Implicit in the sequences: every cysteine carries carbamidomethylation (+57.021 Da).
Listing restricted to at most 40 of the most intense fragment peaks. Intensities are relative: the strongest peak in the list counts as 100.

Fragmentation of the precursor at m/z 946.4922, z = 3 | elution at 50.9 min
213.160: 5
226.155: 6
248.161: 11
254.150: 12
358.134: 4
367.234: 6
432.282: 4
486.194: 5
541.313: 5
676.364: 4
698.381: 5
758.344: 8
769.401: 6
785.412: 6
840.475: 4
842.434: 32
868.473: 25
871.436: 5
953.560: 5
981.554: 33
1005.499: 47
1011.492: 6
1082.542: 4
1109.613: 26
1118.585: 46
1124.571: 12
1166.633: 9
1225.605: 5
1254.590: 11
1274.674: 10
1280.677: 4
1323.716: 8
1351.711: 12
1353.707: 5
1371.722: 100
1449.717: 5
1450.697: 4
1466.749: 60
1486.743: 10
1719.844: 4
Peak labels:
y2	248.161
y4	432.282
y6	698.381
y7	785.412
y8	842.434
y9	1005.499
y10	1118.585
y12	1274.674
y13	1371.722
y14	1486.743
b2	213.160
b5	541.313
b7	769.401
b8	868.473
b9	981.554
b10	1109.613
b11	1166.633
b12	1280.677
b13	1351.711
b13 2+	676.364
b14	1466.749
y13-H2O	1353.707
b14-NH3	1449.717
a8	840.475
a9	953.560
a13	1323.716
int. PGV	254.150
int. GNAD	358.134
int. PGVL	367.234
Hits:
* IVGDRPMVIQGNADPGVLYGSHEAITK 0.99
Modifications: none
Formula: C124H201N35O39S
Calculated mass: 2836.4542 Da
Error: +0.2 ppm
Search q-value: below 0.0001
Species: Sordaria macrospora
Order not shown by the fragments: I1-V2, G3-R5, P6-M7, G16-V17, H22-E23, A24-I25, T26-K27

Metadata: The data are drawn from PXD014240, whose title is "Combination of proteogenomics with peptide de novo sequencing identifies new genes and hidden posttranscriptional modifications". In terms of species, the sample is from Sordaria macrospora. Recorded for this sample: strain: R19027 (wild type); genotype: wild type; genome: PRJNA391581; material: mycelium; time: 7 days; medium: BMM liquid medium; method: trypsin digestion, pH 8. Proteolytic enzyme: trypsin.